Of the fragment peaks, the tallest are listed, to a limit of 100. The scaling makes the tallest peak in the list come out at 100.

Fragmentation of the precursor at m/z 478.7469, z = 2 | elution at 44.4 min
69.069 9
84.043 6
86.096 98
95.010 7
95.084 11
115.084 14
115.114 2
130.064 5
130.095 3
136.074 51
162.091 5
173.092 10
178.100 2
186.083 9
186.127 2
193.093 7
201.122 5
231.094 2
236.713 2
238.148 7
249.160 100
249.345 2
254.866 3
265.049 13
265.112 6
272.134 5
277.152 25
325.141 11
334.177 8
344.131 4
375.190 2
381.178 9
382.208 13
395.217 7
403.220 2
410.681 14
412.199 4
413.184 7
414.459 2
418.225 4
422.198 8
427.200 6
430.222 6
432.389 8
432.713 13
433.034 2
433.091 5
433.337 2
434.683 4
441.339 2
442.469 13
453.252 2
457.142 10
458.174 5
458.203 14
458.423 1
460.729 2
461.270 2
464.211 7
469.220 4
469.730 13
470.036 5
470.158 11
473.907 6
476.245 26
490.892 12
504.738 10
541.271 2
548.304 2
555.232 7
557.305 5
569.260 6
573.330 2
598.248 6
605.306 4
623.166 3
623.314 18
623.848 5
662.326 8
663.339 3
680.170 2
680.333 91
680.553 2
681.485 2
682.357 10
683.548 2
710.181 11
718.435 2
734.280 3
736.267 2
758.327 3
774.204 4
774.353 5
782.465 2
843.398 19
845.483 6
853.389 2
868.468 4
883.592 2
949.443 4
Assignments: 249.160 [a(2)], 86.096 [imm. L/I], 680.333 [y(6)], 136.074 [imm. Y], 476.245 [y(4)], 277.152 [b(2)], 843.398 [y(7)], 623.314 [y(5)], 662.326 [y(6)-H2O], 334.177 [b(3)], 422.198 [y(7) 2+], 84.043 [imm. E-H2O], 605.306 [y(5)-H2O]
Top hit: LYGFTEAR (90%)
Mods: none; Calculated mass: 955.4763 Da; Precursor mass error: +3.0 ppm; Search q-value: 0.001; Stretches of unproven order: T5-R8

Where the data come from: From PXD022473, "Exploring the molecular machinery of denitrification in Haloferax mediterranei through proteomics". The sample analysed here came from Haloferax mediterranei ATCC 33500. Sample conditions: strain: R-4 (ATCC 33500); material: membrane fraction (detergent micelles); genotype: wild type; treatment: anaerobic with 50 mM nitrate (denitrifying); time: 6 days anaerobic incubation; medium: 20% salt water with 0.5% yeast extract; extract: Triton X-100 solubilised membrane proteins; method: reversed-phase peptide LC, positive ESI QTOF, Auto MS/MS. Proteins were digested with trypsin. Fragmentation used: CID.